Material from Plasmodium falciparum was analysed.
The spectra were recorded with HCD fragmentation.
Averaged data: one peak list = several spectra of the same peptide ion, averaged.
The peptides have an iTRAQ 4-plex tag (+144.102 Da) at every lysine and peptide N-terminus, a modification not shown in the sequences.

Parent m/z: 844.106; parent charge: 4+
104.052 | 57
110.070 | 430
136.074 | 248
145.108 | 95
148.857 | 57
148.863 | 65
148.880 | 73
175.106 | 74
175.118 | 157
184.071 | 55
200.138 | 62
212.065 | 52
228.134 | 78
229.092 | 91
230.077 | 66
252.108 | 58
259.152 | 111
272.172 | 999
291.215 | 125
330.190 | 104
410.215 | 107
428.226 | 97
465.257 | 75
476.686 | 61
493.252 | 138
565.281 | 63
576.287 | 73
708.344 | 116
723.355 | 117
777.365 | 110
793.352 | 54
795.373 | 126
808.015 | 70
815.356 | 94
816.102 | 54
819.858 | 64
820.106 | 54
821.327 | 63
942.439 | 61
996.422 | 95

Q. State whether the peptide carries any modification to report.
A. Yes, report phosphorylation on S25.

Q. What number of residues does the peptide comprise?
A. 27 amino acid residues.

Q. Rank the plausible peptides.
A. NAYTNSFMNNFHHNLNENDMGTHSS[Phospho]PR (prob. 0.90); NAYTNSFMNNFHHNLNENDMGTHS[Phospho]SPR (prob. 0.10)
The peaks do not settle the modification site.

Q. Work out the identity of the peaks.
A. {"y2": 272.172, "Imm-H": 110.070, "Imm-Y": 136.074, "y1": 175.118, "b3": 493.252, "b6": 795.373, "y7-H3PO4": 723.355, "b5": 708.344, "b1": 259.152, "b6-H2O": 777.365, "b2": 330.190, "y4-H3PO4": 428.226, "cleaved tag": 145.108, "int NN": 229.092, "int NL": 228.134, "a3": 465.257, "b4-H2O": 576.287, "b19+++": 808.015, "int ND": 230.077, "y5-H3PO4": 565.281, "y7": 821.327, "int NL-CO": 200.138, "y8++": 476.686, "b7": 942.439, "int HN": 252.108, "Imm-M": 104.052, "b12++": 793.352}

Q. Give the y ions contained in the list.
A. y1, y2, y7 and y8.